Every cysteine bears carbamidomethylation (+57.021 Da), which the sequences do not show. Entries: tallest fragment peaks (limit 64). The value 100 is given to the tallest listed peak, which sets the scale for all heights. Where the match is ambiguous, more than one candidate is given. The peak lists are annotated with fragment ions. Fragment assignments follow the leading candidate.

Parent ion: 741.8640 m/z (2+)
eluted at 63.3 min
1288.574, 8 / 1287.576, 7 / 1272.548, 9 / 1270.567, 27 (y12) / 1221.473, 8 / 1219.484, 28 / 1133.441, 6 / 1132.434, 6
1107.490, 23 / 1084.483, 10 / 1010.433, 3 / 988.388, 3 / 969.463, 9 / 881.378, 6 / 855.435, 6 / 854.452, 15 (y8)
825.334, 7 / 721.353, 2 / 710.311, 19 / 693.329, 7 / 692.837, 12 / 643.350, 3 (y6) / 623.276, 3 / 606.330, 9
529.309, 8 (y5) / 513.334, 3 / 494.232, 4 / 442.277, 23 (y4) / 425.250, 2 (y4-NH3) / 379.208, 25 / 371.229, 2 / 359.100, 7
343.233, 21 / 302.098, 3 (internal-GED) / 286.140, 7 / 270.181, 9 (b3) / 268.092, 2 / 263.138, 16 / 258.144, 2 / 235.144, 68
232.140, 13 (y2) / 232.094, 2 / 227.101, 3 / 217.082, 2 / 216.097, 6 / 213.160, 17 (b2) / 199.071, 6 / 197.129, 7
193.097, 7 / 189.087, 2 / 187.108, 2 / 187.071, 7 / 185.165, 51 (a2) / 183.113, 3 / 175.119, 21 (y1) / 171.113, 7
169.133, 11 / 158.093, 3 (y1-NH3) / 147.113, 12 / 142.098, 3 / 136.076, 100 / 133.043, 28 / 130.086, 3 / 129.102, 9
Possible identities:
1) VLGEDDNPNSPIGR | firm
Elemental formula: C61H99N19O24 | Matched intensity: 25% | Bond coverage: 8 of 13
Probable second peptide in the scan: YVSGSYDSEDGFR, charge 2, m/z 741.31; its peaks: b2 263.138, y3 379.208, y4 494.232, y5 623.276, y6 710.311, y7 825.334, b9 988.388, y11 1219.484

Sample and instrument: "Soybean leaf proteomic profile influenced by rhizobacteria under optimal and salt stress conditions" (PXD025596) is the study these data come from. organism=Glycine max. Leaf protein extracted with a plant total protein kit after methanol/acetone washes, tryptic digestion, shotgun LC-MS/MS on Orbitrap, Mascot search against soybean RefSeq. The sample: material: leaf; setting: growth chamber, vermiculite; time: 28 days after planting. The peptides come from proteins digested with trypsin. The experiment used Q Exactive HF as its mass spectrometer.